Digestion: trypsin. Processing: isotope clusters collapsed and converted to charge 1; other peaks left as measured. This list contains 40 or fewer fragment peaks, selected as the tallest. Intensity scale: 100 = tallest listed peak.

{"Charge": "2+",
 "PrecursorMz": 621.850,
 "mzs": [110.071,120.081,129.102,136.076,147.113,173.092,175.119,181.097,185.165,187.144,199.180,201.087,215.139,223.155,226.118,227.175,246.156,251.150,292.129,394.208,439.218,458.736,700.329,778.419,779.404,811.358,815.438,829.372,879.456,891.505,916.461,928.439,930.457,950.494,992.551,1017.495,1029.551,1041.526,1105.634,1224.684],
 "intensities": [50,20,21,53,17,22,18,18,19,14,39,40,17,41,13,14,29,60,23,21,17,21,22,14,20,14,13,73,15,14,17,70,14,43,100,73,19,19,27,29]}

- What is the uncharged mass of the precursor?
  First m/z − 1.00728, then × 2: 1241.685 Da.

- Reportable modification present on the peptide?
  None.

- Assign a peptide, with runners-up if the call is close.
  1. HLTIYQAIQR (99%)

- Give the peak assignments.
  y(8) at 992.551; b(2) at 251.150; Y immonium at 136.076; H immonium at 110.071; a(2) at 223.155; y(9) at 1105.634; y(1) at 175.119; y(7) at 891.505; y(6) at 778.419